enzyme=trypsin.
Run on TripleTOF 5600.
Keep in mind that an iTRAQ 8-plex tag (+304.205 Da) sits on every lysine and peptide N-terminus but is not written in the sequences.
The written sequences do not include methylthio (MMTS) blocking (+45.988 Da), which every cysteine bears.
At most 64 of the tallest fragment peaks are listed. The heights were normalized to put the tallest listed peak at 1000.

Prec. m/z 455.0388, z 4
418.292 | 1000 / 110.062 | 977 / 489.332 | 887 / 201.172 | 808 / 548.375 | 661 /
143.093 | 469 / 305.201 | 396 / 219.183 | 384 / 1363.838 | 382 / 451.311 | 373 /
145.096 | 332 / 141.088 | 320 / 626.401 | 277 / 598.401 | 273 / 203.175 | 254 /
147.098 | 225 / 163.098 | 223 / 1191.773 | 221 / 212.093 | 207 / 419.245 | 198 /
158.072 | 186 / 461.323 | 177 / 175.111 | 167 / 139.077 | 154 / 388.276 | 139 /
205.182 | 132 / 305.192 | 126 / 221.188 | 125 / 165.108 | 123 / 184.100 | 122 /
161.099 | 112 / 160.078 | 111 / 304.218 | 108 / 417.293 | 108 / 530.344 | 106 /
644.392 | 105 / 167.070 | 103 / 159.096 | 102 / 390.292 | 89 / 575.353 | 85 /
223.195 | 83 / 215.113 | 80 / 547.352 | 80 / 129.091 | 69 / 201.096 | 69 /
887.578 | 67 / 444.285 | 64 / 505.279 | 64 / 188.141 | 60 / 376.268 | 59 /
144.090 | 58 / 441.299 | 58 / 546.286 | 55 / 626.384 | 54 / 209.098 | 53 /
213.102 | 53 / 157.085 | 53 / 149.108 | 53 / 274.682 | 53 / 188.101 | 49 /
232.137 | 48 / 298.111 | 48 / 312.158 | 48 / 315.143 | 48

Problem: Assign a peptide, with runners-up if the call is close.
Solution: {"LAHPNKPK": 0.90}

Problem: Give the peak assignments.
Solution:
418.292  b1+
489.332  b2+
548.375  y2+
451.311  y1+
626.401  b3+
598.401  a3+
1191.773  y5+
419.245  b5++

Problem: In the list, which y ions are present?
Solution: y1, y2 and y5.

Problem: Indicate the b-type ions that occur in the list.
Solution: b1, b2, b3 and b5.

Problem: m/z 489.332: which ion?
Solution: The ion observed at m/z 489.332 is b2+. It represents the first 2 residues (LA), charge 1+.